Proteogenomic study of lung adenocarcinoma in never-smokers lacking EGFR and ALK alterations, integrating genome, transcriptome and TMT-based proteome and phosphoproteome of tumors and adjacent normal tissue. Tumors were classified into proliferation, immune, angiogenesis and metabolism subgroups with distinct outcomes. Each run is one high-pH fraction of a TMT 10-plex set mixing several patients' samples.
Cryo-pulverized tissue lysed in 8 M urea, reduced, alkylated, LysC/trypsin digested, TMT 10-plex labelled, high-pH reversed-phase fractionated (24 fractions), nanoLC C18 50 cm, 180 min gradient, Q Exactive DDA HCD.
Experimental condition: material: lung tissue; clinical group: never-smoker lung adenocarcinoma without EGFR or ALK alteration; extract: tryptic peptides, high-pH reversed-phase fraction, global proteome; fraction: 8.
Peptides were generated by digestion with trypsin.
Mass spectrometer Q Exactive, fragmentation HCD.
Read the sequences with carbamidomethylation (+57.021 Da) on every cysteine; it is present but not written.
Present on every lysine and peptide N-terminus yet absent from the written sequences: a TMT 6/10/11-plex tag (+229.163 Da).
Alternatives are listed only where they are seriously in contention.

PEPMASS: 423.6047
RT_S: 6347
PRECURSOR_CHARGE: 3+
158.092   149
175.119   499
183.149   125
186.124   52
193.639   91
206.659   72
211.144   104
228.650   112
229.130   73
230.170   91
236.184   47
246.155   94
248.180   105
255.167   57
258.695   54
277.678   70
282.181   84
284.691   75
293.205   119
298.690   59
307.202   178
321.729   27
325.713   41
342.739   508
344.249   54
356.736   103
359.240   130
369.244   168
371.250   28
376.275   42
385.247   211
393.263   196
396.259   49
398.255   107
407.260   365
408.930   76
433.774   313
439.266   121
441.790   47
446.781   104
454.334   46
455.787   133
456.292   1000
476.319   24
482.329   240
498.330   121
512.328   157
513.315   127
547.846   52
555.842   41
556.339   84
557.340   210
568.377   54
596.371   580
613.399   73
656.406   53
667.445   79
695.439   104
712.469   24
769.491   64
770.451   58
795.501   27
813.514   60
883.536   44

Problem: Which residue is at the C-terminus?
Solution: Arginine [R].

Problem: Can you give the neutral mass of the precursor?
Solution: It is 1267.792 Da, since (m/z − 1.00728) × 3 gives that value.

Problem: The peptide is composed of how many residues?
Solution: Number of residues: 9.

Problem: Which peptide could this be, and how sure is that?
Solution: RLNVTPLAR
Match confidence: confident, 99%

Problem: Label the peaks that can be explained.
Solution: 158.092 y1-NH3 | 175.119 y1 | 183.149 int PL-CO | 193.639 b1^2+ | 211.144 int PL | 228.650 y4^2+ | 229.130 y2-NH3 | 230.170 intact tag | 246.155 y2 | 282.181 int PLA | 298.690 b3-NH3^2+ | 307.202 b3^2+ | 356.736 b4^2+ | 359.240 y3 | 398.255 b5-H2O^2+ | 407.260 b5^2+ | 439.266 y4-NH3 | 446.781 b6-H2O^2+ | 455.787 b6^2+ | 456.292 y4 | 482.329 b2-NH3 | 512.328 b7^2+ | 547.846 b8^2+ | 557.340 y5 | 596.371 b3-NH3 | 613.399 b3 | 656.406 y6 | 695.439 b4-NH3 | 712.469 b4 | 770.451 y7 | 795.501 b5-H2O | 813.514 b5 | 883.536 y8

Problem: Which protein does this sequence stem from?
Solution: Acetyl-CoA acetyltransferase, mitochondrial (ACAT1, P24752), residues 303 to 311.